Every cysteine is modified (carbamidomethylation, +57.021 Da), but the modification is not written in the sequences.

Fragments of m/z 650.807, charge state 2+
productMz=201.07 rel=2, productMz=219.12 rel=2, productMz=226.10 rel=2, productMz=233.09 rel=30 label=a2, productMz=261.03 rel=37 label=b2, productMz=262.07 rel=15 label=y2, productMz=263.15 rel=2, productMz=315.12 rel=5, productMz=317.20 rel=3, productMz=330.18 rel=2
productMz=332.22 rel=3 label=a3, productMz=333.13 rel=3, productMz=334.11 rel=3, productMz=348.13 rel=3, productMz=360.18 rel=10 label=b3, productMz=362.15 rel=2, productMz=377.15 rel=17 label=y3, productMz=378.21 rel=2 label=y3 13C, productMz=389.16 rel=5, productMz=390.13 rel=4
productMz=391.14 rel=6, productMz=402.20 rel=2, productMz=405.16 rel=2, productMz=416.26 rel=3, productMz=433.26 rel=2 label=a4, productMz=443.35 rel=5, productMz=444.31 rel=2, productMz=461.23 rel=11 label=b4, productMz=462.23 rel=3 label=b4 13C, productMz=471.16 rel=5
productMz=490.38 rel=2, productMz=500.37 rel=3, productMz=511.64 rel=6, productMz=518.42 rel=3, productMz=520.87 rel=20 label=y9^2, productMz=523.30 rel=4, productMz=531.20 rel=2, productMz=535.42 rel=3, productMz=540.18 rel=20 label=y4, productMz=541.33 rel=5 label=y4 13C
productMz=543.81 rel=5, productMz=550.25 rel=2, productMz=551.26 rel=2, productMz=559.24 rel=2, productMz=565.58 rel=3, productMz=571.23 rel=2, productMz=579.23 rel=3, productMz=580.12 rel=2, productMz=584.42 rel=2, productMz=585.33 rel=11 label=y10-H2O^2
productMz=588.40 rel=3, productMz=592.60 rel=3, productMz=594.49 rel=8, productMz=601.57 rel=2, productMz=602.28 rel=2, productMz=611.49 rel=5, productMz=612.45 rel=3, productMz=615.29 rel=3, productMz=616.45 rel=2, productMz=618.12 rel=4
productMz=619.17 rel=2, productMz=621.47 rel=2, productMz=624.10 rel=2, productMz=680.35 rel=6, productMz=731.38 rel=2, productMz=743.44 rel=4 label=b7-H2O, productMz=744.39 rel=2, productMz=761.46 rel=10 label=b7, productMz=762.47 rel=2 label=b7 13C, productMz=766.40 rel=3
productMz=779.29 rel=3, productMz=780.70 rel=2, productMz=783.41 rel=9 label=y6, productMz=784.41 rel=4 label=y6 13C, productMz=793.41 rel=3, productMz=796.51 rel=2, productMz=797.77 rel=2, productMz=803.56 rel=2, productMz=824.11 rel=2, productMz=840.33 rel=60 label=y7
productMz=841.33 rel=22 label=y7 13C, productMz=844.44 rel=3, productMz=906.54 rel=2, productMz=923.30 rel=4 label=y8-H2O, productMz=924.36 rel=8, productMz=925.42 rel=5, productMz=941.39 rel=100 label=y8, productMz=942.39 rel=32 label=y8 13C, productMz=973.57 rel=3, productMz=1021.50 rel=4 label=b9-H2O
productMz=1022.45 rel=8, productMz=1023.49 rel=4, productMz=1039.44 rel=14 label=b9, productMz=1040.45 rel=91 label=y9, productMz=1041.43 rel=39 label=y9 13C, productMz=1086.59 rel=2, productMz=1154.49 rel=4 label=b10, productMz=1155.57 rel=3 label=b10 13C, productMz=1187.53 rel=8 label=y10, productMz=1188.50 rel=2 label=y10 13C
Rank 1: IFVTGQDYN[Deamidated]DK (confidence 98%)
Modified residues: deamidation on N9
Elemental formula: C58H85N13O21
Theoretical neutral mass: 1299.5983 Da
Intensity explained: 74%
Protein match: 46 kDa surface antigen (p46, P0C0J7)
Species: Mesomycoplasma hyopneumoniae
Residues whose order the peaks leave open: Q6-D7

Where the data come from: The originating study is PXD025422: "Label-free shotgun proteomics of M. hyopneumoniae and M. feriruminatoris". The study covers Mesomycoplasma hyopneumoniae 232 and Mycoplasma feriruminatoris. Experimental condition: strain: 232; material: cells; medium: Hayflick medium without glucose with 0.5% sodium pyruvate; time: 48 h growth. Digestion enzyme: trypsin. Note that the data were acquired on LTQ Orbitrap Velos with CID fragmentation. Low-resolution MS/MS; allow 0.5 m/z on fragment masses.